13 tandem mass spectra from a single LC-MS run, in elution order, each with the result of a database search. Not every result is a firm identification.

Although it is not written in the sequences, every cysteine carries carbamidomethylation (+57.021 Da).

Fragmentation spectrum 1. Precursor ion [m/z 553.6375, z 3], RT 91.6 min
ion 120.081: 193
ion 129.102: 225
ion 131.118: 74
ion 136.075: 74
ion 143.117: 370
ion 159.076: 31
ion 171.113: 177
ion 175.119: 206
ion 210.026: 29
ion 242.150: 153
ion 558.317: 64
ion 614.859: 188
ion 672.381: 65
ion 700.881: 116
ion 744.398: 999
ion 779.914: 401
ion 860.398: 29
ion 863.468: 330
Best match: VASGDLTQSLQVQRR isolated at M+1
Certainty: high
Not ruled out: nothing close
Backbone bonds with an ion: 6 of 14
Identified fragments:
143.117 → a2
159.076 → internal AS
171.113 → b2
175.119 → y1
242.150 → internal LQ
558.317 → y9^2
614.859 → y10^2
700.881 → y12^2
744.398 → y13^2
779.914 → y14^2

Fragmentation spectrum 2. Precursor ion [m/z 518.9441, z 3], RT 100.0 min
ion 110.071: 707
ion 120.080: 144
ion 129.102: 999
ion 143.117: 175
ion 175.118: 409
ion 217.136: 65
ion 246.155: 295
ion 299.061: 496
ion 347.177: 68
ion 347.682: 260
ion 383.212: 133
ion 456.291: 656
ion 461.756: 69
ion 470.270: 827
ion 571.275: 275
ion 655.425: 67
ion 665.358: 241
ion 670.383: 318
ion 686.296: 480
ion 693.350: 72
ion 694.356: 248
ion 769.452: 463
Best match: GLTRLEVVDGMHAR isolated at M+1
Certainty: fairly high
Not ruled out: nothing close
Backbone bonds with an ion: 7 of 13
Identified fragments:
110.071 → imm(H)
143.117 → a2
175.118 → y1
246.155 → y2
383.212 → y3
571.275 → y5
670.383 → b6
686.296 → y6
769.452 → b7

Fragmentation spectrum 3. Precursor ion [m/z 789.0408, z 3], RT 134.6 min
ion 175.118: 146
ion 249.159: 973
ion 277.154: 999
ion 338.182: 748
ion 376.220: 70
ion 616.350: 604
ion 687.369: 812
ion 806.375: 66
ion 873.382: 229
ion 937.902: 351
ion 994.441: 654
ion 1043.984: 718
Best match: YLVLENGYRYDGNPGQADYR isolated at M+2
Certainty: fairly high
Not ruled out: nothing close
Backbone bonds with an ion: 7 of 19
Identified fragments:
175.118 → y1
249.159 → a2
277.154 → b2
338.182 → y2
376.220 → b3
806.375 → y7
873.382 → y15^2
937.902 → y16^2
994.441 → y17^2
1043.984 → y18^2

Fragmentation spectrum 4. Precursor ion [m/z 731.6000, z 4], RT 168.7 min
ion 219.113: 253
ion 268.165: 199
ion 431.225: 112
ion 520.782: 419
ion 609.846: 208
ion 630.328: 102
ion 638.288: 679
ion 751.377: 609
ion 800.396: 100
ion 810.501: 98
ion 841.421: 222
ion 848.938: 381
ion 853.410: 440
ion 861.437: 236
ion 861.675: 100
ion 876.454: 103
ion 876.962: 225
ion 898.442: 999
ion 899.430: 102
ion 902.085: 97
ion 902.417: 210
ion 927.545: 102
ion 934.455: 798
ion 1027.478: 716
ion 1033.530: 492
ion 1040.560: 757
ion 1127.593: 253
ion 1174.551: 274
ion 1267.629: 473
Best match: AFFCNSTFHNPTGSNISPHNAFSVLR isolated at M+1
Certainty: low
Not ruled out: nothing close
Identified fragments:
219.113 → b2
520.782 → y9^2
848.938 → y16^2
902.085 → y24^3
902.417 → y24^3 isotope
1040.560 → y9
1127.593 → y10

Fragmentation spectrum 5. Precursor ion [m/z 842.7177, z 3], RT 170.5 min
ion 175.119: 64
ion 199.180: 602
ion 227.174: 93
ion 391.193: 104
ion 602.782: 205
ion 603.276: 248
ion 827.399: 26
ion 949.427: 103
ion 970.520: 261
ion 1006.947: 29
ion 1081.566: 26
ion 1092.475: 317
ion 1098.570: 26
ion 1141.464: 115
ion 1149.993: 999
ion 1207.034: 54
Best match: LIDGNDEDLERFVNEYPDTDR isolated at M+1
Certainty: fairly high
Not ruled out: nothing close
Backbone bonds with an ion: 8 of 20
Identified fragments:
175.119 → y1
199.180 → a2
227.174 → b2
391.193 → y3
603.276 → y5
827.399 → y13^2
949.427 → y15^2
1006.947 → y16^2
1092.475 → y18^2
1141.464 → y19-NH3^2
1149.993 → y19^2

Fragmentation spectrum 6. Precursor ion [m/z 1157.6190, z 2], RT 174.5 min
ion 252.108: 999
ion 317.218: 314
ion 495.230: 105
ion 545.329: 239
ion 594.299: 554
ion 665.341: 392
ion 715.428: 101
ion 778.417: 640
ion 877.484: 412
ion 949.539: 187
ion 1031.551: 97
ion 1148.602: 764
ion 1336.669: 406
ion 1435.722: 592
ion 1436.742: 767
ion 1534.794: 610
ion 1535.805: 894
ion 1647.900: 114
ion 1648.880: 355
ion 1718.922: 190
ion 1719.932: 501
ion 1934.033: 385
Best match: NHKDVAIVVNASDYAGIVEGLK isolated at M+2
Certainty: fairly high
Not ruled out: nothing close
Backbone bonds with an ion: 11 of 21
Identified fragments:
252.108 → b2
317.218 → y3
495.230 → b4
545.329 → y5
594.299 → b5
665.341 → b6
715.428 → y7
778.417 → b7
877.484 → b8
949.539 → y9
1336.669 → y13
1435.722 → y14
1534.794 → y15
1535.805 → y15 isotope
1647.900 → y16
1718.922 → y17
1719.932 → y17 isotope

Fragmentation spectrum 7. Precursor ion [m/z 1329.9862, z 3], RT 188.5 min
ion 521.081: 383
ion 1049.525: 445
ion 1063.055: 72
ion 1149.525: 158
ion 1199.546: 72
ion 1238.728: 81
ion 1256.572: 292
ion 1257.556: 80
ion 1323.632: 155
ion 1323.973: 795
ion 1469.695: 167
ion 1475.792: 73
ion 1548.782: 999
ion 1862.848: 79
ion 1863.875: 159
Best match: MQEHAERFETEIVFDHINAVDLANKPFTLQGDSGK isolated at M+1
Certainty: low
Not ruled out: nothing close
Identified fragments:
1049.525 → y10
1063.055 → y20^2
1149.525 → b19^2
1256.572 → b21^2
1323.632 → precursor-H2O^3
1323.973 → precursor-NH3^3
1469.695 → b25^2
1475.792 → y14
1862.848 → b15

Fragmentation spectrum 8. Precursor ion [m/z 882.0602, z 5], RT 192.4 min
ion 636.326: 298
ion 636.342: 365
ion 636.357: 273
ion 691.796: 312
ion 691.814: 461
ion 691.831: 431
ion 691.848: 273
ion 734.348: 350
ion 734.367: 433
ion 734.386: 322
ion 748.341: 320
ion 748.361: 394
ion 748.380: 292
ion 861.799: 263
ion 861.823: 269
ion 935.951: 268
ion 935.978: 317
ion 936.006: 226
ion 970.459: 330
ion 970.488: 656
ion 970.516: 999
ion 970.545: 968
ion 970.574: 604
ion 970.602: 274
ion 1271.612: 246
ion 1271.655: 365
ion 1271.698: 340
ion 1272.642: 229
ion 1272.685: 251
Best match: NYAEHAKELDNPIPTEPLLFIKPGSCVVPAEGGFKIPAER isolated at M+2
Certainty: low
Not ruled out: nothing close
Identified fragments:
636.342 → y12^2
691.814 → b12^2
748.361 → b13^2
935.978 → y18^2
970.516 → y27^3
1271.655 → y12

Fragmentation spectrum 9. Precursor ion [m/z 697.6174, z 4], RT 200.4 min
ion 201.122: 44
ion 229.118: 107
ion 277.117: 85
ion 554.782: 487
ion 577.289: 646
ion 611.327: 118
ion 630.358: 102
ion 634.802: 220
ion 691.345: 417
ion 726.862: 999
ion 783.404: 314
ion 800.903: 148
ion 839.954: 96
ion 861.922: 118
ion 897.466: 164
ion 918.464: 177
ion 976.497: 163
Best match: LDEKVIHSADLIALDGVEEGGFFRR isolated at M+1
Certainty: fairly high
Not ruled out: nothing close
Backbone bonds with an ion: 9 of 24
Identified fragments:
201.122 → a2
229.118 → b2
554.782 → b10^2
577.289 → y10^2
611.327 → b11^2
634.802 → y11^2
691.345 → y12^2
726.862 → y13^2
783.404 → y14^2
839.954 → y15^2
897.466 → y16^2
976.497 → y18^2

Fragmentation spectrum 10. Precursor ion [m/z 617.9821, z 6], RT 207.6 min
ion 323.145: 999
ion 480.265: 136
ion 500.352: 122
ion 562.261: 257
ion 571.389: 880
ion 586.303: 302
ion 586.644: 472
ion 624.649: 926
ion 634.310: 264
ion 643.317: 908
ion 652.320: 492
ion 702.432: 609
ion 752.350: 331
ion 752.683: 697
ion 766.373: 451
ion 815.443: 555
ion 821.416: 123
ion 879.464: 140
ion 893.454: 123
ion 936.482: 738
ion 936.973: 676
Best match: GHQPISVTHTASSLDQAVDGAATKLNHALEHFYGK isolated at M+2
Certainty: low
Not ruled out: nothing close
Identified fragments:
323.145 → b3
586.303 → y16^3
624.649 → y17^3
643.317 → b13-H2O^2
652.320 → b13^2
766.373 → b15^2
893.454 → y7
936.482 → y17^2

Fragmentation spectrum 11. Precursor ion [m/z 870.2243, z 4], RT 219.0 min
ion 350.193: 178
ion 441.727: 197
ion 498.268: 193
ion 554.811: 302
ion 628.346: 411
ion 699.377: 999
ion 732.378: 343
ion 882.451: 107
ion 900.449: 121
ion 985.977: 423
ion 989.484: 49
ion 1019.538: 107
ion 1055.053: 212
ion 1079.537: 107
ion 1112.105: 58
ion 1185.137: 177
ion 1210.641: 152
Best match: LGMVKTDHILFIASGAFHLSKPSDLVPELQGR isolated at M+1
Certainty: fairly high
Not ruled out: nothing close
Backbone bonds with an ion: 8 of 31
Identified fragments:
350.193 → y6^2
441.727 → b8^2
498.268 → b9^2
554.811 → b10^2
628.346 → b11^2
699.377 → y6
882.451 → b8
1019.538 → y19^2
1055.053 → y20^2
1185.137 → y22^2
1210.641 → y11

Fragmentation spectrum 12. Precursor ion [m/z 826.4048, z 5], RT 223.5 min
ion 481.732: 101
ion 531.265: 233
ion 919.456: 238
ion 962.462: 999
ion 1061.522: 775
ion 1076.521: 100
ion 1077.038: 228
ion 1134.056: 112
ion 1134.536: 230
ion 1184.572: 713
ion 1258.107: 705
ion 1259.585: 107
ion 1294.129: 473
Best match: RAWHAGESQWQGRTWLNSSSIGIEIVNPGFTDTPN(+0.98)GR isolated at M+2
Certainty: very low
Not ruled out: RAWHAGESQWQGRTWLNSSSIGIEIVN(+0.98)PGFTDTPNGR isolated at M+2, very low
Identified fragments, assuming the first:
1076.521 → b18^2

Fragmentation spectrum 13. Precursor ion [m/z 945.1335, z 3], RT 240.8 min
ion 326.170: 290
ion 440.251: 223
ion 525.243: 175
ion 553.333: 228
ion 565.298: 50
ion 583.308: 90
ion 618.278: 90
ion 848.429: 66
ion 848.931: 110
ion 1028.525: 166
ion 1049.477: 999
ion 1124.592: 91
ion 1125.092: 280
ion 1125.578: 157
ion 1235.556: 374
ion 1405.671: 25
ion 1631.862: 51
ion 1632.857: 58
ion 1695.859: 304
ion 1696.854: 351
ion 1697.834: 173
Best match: VSLSEGDLNLPTVTGIWPNANWYER isolated at M+2
Certainty: low
Not ruled out: VSLSEGDLN(+0.98)LPTVTGIWPNANWYER isolated at M+1, very low
The 1 Da shift has two readings: isotope or deamidation.
Identified fragments, assuming the first:
525.243 → y8^2
618.278 → y9^2
1028.525 → b10
1049.477 → y8
1125.578 → b11
1235.556 → y9
1405.671 → y11

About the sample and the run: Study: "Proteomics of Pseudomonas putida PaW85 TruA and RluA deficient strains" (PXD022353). This one is from Pseudomonas putida KT2440. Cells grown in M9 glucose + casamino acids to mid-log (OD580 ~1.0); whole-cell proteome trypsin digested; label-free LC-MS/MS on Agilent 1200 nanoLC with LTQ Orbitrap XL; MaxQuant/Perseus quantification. The sample: strain: PaW85 (KT2440 isogenic); material: whole cells; genotype: wild type; medium: M9 glucose + casamino acids; time: mid-log phase. For digestion, trypsin was used. MS/MS acquired on LTQ Orbitrap XL.